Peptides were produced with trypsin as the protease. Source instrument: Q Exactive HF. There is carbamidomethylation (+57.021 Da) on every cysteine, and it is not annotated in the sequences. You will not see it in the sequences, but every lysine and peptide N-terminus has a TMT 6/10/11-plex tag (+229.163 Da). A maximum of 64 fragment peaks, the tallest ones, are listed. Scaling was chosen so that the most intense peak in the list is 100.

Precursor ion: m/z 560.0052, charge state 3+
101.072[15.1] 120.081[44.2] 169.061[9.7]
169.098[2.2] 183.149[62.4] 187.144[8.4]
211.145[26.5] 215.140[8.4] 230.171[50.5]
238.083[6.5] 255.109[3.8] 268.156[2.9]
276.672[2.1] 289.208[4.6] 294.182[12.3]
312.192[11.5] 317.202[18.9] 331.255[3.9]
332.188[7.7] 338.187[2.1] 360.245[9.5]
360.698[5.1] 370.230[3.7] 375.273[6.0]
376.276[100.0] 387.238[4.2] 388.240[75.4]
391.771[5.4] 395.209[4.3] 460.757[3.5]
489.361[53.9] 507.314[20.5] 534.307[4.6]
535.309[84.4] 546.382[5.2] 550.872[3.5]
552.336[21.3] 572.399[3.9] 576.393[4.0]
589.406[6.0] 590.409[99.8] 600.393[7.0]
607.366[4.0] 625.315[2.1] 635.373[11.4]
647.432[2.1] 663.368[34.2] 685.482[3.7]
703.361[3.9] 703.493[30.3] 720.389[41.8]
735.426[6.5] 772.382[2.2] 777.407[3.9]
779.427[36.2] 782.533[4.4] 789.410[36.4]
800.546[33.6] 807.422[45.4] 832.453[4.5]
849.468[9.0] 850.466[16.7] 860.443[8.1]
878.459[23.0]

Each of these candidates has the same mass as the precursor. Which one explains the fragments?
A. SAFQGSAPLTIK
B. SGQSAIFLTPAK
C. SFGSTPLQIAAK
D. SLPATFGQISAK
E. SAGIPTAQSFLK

Candidate A: SAFQGSAPLTIK. Matched fragment ions of the b and y series: 12 for A, 2 for B, 2 for C, 4 for D and 4 for E.

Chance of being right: 99%
Identified fragments: imm. Q (101.072), imm. F (120.081), internal AP (169.098), internal PL-CO (183.149), internal LT-CO (187.144), internal PL (211.145), internal LT (215.140), whole tag (230.171), a1 (289.208), internal PLT-H2O (294.182), internal PLT (312.192), b1 (317.202), a2 (360.245), b2-H2O (370.230), y1 (376.276), b2 (388.240), y5-H2O++ (391.771), y2 (489.361), a3 (507.314), b3 (535.309), y3-H2O (572.399), y3 (590.409), a4 (635.373), b4 (663.368), y4-H2O (685.482), b5-NH3 (703.361), y4 (703.493), b5 (720.389), a6 (779.427), y5-H2O (782.533), b6-H2O (789.410), y5 (800.546), b6 (807.422), a7 (850.466), b7-H2O (860.443), b7 (878.459)